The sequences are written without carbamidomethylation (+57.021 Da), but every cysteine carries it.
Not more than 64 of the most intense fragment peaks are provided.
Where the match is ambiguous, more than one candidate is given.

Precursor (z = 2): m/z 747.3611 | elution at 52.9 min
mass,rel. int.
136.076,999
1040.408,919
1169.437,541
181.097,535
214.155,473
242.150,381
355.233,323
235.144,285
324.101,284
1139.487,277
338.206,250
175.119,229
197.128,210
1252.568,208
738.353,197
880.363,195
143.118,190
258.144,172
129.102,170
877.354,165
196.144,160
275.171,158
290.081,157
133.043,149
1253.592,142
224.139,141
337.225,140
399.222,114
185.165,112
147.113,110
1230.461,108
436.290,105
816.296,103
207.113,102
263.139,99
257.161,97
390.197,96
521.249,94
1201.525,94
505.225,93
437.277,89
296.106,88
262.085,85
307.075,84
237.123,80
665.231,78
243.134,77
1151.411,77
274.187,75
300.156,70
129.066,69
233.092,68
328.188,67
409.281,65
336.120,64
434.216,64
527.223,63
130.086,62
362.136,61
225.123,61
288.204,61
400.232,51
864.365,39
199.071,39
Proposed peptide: QLLVYENEDDQK
Certainty: confident
Molecular formula: C64H100N16O25
Theoretical neutral mass: 1492.7046 Da
Precursor mass error: +2.1 ppm
Intensity explained: 56%
Species: Homo sapiens
Residues the ladder does not order: Q1-L2, E6-E8
Peaks accounted for: 129.102 y1-H2O, 130.086 y1-NH3, 136.076 imm(Y), 147.113 y1, 214.155 a2, 224.139 b2-H2O, 225.123 b2-NH3, 235.144 VY-CO internal, 242.150 b2, 257.161 y2-H2O, 258.144 y2-NH3, 263.139 VY internal, 275.171 y2, 337.225 b3-H2O, 338.206 b3-NH3, 355.233 b3, 390.197 y3, 436.290 b4-H2O, 437.277 b4-NH3, 505.225 y4, 738.353 p-H2O 2+, 877.354 y7, 1040.408 y8, 1139.487 y9, 1201.525 b10-H2O, 1252.568 y10

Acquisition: Material from Homo sapiens was analysed. Recorded for this sample: material: peripheral blood mononuclear cell nuclear extract; treatment: none (nuclear proteome); extract: nuclear extract, FASP digest; method: label-free, SAX fractionation; fraction: SAX pH 4. Fragmentation was carried out by HCD.